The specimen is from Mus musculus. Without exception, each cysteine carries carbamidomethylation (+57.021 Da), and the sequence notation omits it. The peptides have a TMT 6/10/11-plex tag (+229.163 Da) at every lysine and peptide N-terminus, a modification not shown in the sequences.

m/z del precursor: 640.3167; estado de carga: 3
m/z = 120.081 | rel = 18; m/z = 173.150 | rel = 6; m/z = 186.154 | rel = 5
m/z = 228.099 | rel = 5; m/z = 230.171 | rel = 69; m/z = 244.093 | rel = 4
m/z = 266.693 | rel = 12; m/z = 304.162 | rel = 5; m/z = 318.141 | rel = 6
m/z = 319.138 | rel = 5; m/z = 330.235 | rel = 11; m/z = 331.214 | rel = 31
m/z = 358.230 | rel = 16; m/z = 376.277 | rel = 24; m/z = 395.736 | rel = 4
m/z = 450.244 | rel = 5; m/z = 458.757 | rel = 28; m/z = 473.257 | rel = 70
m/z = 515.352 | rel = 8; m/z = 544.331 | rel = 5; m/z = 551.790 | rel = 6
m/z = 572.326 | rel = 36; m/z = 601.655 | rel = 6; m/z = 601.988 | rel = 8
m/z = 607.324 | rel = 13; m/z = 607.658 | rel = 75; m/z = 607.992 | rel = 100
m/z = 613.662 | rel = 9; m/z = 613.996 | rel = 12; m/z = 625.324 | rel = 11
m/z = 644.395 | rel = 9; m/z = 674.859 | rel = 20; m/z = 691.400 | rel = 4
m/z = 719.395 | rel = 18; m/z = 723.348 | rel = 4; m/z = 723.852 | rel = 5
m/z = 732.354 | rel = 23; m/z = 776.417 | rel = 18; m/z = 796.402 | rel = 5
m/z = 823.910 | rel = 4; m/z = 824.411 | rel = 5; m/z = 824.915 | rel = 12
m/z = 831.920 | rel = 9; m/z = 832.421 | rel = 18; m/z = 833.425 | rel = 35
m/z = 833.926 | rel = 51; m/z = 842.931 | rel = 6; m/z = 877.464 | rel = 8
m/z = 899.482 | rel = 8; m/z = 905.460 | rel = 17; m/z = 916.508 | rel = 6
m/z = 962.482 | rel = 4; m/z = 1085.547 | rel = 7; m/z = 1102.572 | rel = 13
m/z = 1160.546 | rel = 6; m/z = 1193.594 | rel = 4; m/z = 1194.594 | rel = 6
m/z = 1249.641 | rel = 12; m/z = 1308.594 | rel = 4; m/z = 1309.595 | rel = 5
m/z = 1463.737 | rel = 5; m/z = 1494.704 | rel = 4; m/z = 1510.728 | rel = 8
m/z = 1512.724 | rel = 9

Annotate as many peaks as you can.
y_1 (376.277), y_2²⁺ (266.693), y_3²⁺ (331.214), y_4²⁺ (395.736), y_10²⁺ (723.852), b_1 (358.230), b_2 (473.257), b_3 (572.326), b_4 (719.395), b_5 (776.417), b_6 (905.460), b_7 (962.482), y_2-NH3 (515.352), y_3-NH3 (644.395), y_6-H3PO4 (916.508), y_6-H3PO4²⁺ (458.757), y_8-H3PO4 (1102.572), y_8-H3PO4²⁺ (551.790), y_9-H3PO4 (1249.641), y_9-H3PO4²⁺ (625.324), y_10-H3PO4²⁺ (674.859), y_11-H3PO4 (1463.737), b_9-H3PO4 (1160.546), b_11-H3PO4²⁺ (723.348), a_1 (330.235), a_3 (544.331), a_4 (691.400), a_6 (877.464), precursor-H3PO4³⁺ (607.658), internal GEG (244.093), internal VFG (304.162), imm F (120.081), whole tag (230.171), precursor-H3PO4³⁺ isotope (607.992)

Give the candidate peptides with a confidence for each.
QDVFGEGS(ph)EERK
Chance of being right: 99%

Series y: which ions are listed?
y1, y2, y3, y4 and y10.